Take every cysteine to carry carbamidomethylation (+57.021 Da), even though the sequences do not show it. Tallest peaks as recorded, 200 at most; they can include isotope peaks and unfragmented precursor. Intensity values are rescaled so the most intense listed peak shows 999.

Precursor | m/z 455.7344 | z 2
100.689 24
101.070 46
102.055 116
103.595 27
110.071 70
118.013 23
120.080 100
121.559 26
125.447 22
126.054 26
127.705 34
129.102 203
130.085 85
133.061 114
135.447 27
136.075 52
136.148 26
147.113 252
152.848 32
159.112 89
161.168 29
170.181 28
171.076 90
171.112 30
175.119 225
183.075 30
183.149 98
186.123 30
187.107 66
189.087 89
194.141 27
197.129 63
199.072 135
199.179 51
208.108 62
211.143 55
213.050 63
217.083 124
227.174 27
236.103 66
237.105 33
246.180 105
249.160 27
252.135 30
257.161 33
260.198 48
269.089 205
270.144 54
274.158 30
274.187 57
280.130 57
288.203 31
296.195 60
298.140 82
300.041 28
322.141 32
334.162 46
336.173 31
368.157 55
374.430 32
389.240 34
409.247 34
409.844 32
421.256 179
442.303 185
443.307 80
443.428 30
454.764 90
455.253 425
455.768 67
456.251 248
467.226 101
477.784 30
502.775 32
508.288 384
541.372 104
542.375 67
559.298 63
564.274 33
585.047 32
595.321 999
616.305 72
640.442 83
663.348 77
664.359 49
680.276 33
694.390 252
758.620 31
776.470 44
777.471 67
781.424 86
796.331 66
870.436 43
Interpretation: ESVSSFVR (0.99)
Calculated monoisotopic mass: 909.4556 Da; Precursor error: -1.5 ppm; Share of listed intensity explained: 38%; Protein: BLOC-2 complex member HPS5 (HPS5, Q9UPZ3); Taxon: Homo sapiens; Measured neutral mass: 909.454 Da; Stretches of unproven order: none
Ion assignments:
595.321 y5
508.288 y4
694.390 y6
175.119 y1
421.256 y3
199.072 b2-H2O
217.083 b2
102.055 a1
120.080 F immonium
189.087 a2
159.112 SV-CO internal
781.424 y7
298.140 b3-H2O
187.107 SV internal
274.187 y2
257.161 y2-NH3
322.141 SSF internal

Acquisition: Sample: Homo sapiens. Proteolytic enzyme: trypsin. Fragmentation was carried out by HCD.